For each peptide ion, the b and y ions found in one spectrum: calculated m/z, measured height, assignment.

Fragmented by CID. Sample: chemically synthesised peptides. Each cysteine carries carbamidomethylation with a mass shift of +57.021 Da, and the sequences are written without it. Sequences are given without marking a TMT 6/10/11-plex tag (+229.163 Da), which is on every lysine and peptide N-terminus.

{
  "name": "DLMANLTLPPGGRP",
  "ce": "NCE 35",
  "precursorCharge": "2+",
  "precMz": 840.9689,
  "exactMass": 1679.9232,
  "masses": [1336.741, 1223.656, 1198.670, 1101.618, 1092.616, 1021.579, 988.534, 907.536, 887.486, 794.452, 783.437, 774.402, 693.404, 660.359, 589.322, 580.320, 511.293, 483.267, 458.281, 386.215, 345.197, 329.193],
  "heights": [17, 18, 3, 42, 24, 17, 34, 12, 27, 25, 45, 29, 17, 14, 24, 100, 1, 15, 17, 2, 24, 1],
  "ann": ["y13", "y12", "b9", "b8", "y11", "y10", "b7", "y9", "b6", "y8", "b13²⁺", "b5", "y7", "b4", "b3", "y6", "y10²⁺", "y5", "b2", "y4", "b1", "y3"]
}

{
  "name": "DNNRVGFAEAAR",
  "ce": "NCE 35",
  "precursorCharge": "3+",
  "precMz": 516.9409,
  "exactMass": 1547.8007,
  "masses": [820.431, 721.363, 687.852, 664.341, 652.333, 616.815, 602.813, 573.283, 552.293, 545.791, 488.770, 459.240, 446.236, 443.241, 414.730, 365.196, 345.197, 317.193, 246.156, 175.119],
  "heights": [17, 28, 66, 8, 59, 57, 100, 5, 13, 4, 4, 7, 8, 3, 3, 24, 32, 23, 1, 11],
  "ann": ["y8", "y7", "b11²⁺", "y6", "b10²⁺", "b9²⁺", "y11²⁺", "b3", "b8²⁺", "y10²⁺", "y9²⁺", "b2", "y4", "b6²⁺", "b5²⁺", "b4²⁺", "b1", "y3", "y2", "y1"]
}

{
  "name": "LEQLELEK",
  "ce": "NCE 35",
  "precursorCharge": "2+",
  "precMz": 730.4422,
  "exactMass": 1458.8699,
  "masses": [1117.630, 1084.609, 988.588, 955.566, 860.529, 842.482, 747.445, 713.440, 618.402, 600.355, 505.318, 472.297, 376.276, 343.254],
  "heights": [70, 83, 64, 41, 55, 94, 70, 64, 100, 71, 45, 83, 82, 43],
  "ann": ["y7", "b7", "y6", "b6", "y5", "b5", "y4", "b4", "y3", "b3", "y2", "b2", "y1", "b1"]
}

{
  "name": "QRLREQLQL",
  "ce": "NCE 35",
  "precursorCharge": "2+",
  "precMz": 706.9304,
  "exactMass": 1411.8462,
  "masses": [1055.632, 912.558, 899.531, 786.447, 783.515, 641.383, 630.346, 627.414, 577.354, 528.320, 520.812, 514.330, 501.303, 456.782, 392.261, 358.229, 260.160],
  "heights": [1, 3, 11, 4, 9, 100, 3, 19, 9, 2, 8, 6, 2, 9, 10, 3, 1],
  "ann": ["y8", "b5", "y7", "y6", "b4", "b8²⁺", "y5", "b3", "b7²⁺", "y8²⁺", "b6²⁺", "b2", "y4", "b5²⁺", "b4²⁺", "b1", "y2"]
}

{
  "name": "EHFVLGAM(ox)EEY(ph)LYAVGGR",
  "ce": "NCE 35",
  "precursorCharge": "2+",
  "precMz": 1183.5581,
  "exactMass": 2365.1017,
  "masses": [1978.886, 1907.849, 1870.844, 1744.786, 1723.776, 1631.701, 1624.708, 1511.624, 1454.602, 1388.672, 1383.565, 1259.629, 1236.530, 1130.587, 1107.487, 1096.502, 1067.992, 1039.481, 1004.455, 989.947, 983.551, 978.444, 954.428, 935.926, 912.514, 872.896, 862.392, 855.493, 816.354, 812.857, 756.315, 742.409, 735.415, 727.805, 694.840, 692.286, 643.340, 630.318, 622.331, 496.272, 459.267, 388.230, 359.213],
  "heights": [8, 8, 11, 9, 15, 3, 39, 61, 13, 15, 20, 18, 5, 25, 23, 11, 11, 8, 26, 13, 43, 22, 17, 6, 100, 5, 5, 81, 2, 2, 4, 82, 11, 5, 2, 2, 52, 2, 10, 22, 17, 9, 13],
  "ann": ["b14", "b13", "y16", "b12", "y15", "b11", "y14", "y13", "y12", "b10", "y11", "b9", "y10", "b8", "y9", "b17²⁺", "b16²⁺", "b15²⁺", "y17²⁺", "b14²⁺", "b7", "y8", "b13²⁺", "y16²⁺", "b6", "b12²⁺", "y15²⁺", "b5", "b11²⁺", "y14²⁺", "y13²⁺", "b4", "y7", "y12²⁺", "b10²⁺", "y11²⁺", "b3", "b9²⁺", "y6", "b2", "y5", "y4", "b1"]
}